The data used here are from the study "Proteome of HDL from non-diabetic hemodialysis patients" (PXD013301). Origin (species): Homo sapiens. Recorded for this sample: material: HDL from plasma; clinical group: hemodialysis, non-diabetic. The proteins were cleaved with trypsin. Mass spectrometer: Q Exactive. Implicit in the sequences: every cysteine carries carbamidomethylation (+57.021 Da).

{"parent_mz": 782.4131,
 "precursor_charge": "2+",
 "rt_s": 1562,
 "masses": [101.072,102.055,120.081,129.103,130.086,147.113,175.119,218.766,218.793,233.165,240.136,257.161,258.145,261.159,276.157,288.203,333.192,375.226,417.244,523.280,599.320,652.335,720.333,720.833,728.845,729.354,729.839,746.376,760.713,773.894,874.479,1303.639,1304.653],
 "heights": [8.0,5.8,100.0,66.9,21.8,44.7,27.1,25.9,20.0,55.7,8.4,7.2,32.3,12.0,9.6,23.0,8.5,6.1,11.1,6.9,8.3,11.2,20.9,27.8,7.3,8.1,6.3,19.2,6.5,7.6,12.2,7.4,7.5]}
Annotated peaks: 120.08 (F immonium), 129.10 (y1-H2O), 233.17 (a2), 147.11 (y1), 258.15 (y2-H2O), 130.09 (y1-NH3), 746.38 (y6), 874.48 (y7), 261.16 (b2), 652.34 (y11 2+), 276.16 (y2), 599.32 (y5), 729.35 (y6-NH3), 773.89 (parent-NH3 2+), 1304.65 (y11 isotope), 1303.64 (y11), 375.23 (y3), 102.06 (E immonium)
Assignment: FLDSNIKFSHVEK (prob. 0.99)
Molecular formula: C72H110N18O21 | Precursor mass error: +1.5 ppm | Matched intensity: 67% | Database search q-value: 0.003 | Precursor neutral mass: 1562.812 Da | Order taken from the database: F1-L2, D3-I6, S9-H10